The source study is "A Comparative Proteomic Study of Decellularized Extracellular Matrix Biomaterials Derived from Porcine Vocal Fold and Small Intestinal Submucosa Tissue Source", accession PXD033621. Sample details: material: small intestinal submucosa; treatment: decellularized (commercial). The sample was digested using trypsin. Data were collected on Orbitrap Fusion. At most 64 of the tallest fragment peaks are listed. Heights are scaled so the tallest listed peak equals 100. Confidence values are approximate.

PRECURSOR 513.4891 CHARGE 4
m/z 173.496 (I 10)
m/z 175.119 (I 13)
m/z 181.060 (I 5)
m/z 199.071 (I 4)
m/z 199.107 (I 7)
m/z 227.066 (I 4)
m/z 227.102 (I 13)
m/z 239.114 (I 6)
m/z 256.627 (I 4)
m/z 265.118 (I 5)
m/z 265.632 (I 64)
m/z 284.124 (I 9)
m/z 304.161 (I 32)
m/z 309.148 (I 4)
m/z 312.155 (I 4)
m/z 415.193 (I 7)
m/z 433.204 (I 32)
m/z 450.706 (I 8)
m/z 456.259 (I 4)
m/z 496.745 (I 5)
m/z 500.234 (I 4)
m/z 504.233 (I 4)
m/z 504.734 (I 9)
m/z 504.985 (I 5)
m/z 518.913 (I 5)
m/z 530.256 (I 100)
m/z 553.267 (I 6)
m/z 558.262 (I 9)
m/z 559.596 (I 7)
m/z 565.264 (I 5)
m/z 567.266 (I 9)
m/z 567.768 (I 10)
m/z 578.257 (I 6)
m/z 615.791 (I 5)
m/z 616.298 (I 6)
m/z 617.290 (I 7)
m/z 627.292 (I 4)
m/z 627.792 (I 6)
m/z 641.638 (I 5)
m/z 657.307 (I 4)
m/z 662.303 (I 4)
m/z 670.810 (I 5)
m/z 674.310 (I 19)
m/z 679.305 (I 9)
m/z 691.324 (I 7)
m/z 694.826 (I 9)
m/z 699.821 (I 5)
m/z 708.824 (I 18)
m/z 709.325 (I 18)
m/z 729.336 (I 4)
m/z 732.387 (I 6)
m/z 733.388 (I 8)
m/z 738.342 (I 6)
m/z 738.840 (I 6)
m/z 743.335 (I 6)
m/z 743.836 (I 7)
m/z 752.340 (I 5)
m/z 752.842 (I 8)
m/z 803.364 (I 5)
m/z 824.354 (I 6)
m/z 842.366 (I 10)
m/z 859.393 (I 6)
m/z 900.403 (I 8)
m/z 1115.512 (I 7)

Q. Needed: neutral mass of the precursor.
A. M = (m/z − 1.00728) × 4 = 2049.927 Da.

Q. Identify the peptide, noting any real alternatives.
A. EDITHTYKYPEGSPEER (confidence 99%)

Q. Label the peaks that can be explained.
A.
175.119 → y1 +R
304.161 → y2 +E
433.204 → y3 +E
530.256 → y4 +P
265.632 → y4(2+)
617.290 → y5 +S
309.148 → y5(2+)
674.310 → y6 +G
900.403 → y8 +PE
450.706 → y8(2+)
565.264 → y14(3+)
415.193 → y3-H2O
256.627 → y4-H2O(2+)
227.066 → b2-H2O
578.257 → b5-H2O
679.305 → b6-H2O
842.366 → b7-H2O
567.266 → b9-H2O(2+)
615.791 → b10-H2O(2+)
708.824 → b12-H2O(2+)
752.340 → b13-H2O(2+)
199.107 → int. PE-CO
227.102 → int. PE
239.114 → int. TH
265.118 → int. TY
284.124 → int. PEG
567.768 → b9-H2O(2+) M+1
616.298 → b10-H2O(2+) M+1
709.325 → b12-H2O(2+) M+1
752.842 → b13-H2O(2+) M+1